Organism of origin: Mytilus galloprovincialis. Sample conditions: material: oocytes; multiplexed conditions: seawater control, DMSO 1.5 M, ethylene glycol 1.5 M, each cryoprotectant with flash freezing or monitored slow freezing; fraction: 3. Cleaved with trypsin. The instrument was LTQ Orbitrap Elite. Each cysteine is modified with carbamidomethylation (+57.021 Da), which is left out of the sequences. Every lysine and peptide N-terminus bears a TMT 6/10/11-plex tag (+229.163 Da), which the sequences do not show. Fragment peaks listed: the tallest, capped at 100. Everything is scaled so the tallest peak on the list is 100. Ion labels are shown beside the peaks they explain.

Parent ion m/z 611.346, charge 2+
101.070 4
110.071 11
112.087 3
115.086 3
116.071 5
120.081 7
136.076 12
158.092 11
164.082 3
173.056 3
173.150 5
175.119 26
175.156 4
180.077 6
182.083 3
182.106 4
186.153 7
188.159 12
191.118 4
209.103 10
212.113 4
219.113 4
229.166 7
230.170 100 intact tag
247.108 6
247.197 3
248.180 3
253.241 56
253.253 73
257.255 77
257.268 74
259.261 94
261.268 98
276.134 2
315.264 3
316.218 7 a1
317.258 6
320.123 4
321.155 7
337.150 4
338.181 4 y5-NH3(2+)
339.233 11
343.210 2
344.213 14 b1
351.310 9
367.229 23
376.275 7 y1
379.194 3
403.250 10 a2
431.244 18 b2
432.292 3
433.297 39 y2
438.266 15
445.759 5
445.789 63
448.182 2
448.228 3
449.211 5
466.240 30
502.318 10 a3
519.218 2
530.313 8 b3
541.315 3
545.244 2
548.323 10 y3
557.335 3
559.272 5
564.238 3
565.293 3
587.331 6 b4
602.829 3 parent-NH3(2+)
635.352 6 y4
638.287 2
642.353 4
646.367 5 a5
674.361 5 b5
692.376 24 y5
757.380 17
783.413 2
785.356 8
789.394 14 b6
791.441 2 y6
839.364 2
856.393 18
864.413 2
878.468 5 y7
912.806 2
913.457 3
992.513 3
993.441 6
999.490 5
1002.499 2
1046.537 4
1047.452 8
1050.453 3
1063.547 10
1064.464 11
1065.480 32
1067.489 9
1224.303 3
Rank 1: NSVGSN(+0.98)GK
Confidence in the match: good, 90%
PTMs: deamidation on N6
Formula: C45[13C]8H90N12[15N]2O18
Calculated monoisotopic mass: 1220.6767 Da
Matched intensity: 23%
Bonds covered: 7 of 7
From protein: AB hydrolase-1 domain-containing protein (MGAL_10B034097, A0A8B6CGV0)
Residues the ladder does not order: none